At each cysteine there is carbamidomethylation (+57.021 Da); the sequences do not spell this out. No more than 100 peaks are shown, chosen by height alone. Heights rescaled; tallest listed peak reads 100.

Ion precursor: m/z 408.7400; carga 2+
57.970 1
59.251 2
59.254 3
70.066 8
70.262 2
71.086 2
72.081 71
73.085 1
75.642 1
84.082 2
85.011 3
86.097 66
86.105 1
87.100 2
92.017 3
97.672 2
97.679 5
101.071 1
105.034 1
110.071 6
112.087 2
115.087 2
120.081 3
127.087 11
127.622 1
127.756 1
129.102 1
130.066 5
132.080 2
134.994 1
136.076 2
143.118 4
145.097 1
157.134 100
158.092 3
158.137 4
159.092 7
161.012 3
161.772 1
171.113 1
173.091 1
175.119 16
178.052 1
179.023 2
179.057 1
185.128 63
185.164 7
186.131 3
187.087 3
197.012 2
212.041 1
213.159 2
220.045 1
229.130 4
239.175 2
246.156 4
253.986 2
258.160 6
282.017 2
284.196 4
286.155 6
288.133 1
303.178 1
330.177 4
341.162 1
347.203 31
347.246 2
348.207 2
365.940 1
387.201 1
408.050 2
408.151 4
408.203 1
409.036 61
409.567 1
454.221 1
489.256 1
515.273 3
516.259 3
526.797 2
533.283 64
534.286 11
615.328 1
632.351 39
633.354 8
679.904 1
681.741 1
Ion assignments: 175.12 (y1); 246.16 (y2); 347.20 (y3); 533.28 (y4); 632.35 (y5); 185.13 (b2); 284.20 (b3); 158.09 (y1-NH3); 229.13 (y2-NH3); 330.18 (y3-NH3); 515.27 (y4-H2O); 516.26 (y4-NH3); 615.33 (y5-NH3); 157.13 (a2); 145.10 (int(TA-CO)); 173.09 (int(TA)); 185.16 (int(LV-CO)); 213.16 (int(LV)); 258.16 (int(VW-CO)); 286.16 (int(VW)); 288.13 (int(WT)); 387.20 (int(VWT)); 72.08 (imm. V); 86.10 (imm. L/I); 112.09 (imm. R-NH3); 159.09 (imm. W); 73.09 (imm. V isotope); 87.10 (imm. L/I isotope); 158.14 (a2 isotope); 186.13 (b2 isotope); 348.21 (y3 isotope); 534.29 (y4 isotope); 633.35 (y5 isotope)
Best candidate: ALVWTAR
Chance of being right: 99%
Modifications: none; Formula: C38H61N11O9; Error: +0.1 ppm; Intensity explained: 75%; Backbone bonds with an ion: 5 of 6; Neutral mass: 815.465 Da; Residues the ladder does not order: A1-L2

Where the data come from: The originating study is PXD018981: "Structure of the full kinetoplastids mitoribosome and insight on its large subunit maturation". Species listed for the study: Leishmania tarentolae and Trypanosoma cruzi cruzi. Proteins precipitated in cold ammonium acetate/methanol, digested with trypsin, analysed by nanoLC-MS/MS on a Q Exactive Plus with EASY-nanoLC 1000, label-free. Protease used: trypsin. These are HCD spectra.